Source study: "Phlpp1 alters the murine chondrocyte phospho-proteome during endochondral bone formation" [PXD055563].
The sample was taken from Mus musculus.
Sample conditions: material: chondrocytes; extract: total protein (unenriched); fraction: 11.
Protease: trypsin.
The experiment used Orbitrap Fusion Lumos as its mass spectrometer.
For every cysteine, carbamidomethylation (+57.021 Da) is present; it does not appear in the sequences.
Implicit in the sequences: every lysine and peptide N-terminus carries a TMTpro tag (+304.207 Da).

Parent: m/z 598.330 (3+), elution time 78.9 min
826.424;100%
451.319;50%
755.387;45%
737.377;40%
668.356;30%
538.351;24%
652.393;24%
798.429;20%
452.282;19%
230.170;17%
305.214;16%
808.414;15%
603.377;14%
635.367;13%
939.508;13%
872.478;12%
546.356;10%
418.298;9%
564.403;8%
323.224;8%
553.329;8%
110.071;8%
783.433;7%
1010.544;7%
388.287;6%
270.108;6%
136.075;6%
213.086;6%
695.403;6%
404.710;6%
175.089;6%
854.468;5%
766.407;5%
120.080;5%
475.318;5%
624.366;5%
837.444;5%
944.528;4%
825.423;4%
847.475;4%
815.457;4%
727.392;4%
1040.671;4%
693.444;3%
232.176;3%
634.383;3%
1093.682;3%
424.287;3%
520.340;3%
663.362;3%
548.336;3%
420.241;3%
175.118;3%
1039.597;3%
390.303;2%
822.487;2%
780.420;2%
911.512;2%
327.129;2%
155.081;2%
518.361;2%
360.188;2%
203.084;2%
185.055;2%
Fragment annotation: [(451.319, "y_1+ +K"), (538.351, "y_2+ +S"), (652.393, "y_3+ +N"), (783.433, "y_4+ +M"), (854.468, "y_5+ +A"), (452.282, "b_1+ +F"), (553.329, "b_2+ +T"), (668.356, "b_3+ +D"), (755.387, "b_4+ +S"), (826.424, "b_5+ +A"), (939.508, "b_6+ +I"), (1010.544, "b_7+ +A"), (520.340, "y_2-H2O+"), (634.383, "y_3-H2O+"), (635.367, "y_3-NH3+"), (766.407, "y_4-NH3+"), (837.444, "y_5-NH3+"), (737.377, "b_4-H2O+"), (808.414, "b_5-H2O+"), (424.287, "a_1+"), (727.392, "a_4+"), (798.429, "a_5+"), (911.512, "a_6+"), (175.089, "internal-AM-CO"), (203.084, "internal-AM"), (120.080, "imm F"), (305.214, "tag ion")]
Sequence: FTDSAIAMNSK [0.99]
Modifications: only the fixed ones
Elemental formula: C66[13C]14H131N15[15N]4O24S
Matched intensity: 71%
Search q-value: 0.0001
From protein: Ataxin-2-like protein (Atxn2l, Q7TQH0)
Taxon: Mus musculus
Precursor neutral mass: 1791.968 Da
Order not fixed by the main ion series: none